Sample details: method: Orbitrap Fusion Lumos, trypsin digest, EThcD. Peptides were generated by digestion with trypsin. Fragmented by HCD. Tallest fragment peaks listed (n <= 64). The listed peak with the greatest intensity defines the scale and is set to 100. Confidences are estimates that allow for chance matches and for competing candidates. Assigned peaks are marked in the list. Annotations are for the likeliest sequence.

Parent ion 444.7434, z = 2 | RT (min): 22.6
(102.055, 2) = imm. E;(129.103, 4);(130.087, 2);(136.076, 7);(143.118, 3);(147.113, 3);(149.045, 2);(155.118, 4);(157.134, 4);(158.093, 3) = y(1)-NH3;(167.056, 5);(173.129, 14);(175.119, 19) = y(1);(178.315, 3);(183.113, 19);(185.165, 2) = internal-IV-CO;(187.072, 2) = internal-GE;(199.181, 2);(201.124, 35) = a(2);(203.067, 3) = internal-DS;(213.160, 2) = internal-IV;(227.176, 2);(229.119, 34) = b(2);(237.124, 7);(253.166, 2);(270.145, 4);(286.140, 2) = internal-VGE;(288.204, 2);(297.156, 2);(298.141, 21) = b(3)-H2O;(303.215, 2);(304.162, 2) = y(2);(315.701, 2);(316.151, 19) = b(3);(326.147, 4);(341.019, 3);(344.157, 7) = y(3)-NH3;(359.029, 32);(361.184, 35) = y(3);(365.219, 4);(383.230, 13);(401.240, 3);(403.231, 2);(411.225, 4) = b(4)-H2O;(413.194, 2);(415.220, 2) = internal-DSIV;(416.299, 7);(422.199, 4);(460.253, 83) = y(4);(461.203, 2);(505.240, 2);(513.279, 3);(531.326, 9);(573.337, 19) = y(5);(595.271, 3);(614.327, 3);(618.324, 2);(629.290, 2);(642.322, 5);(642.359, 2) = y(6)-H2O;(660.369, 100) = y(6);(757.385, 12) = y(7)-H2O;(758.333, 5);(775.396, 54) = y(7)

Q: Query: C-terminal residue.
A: Arginine, R.

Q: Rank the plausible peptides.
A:
1. LDSIVGER, probability 0.99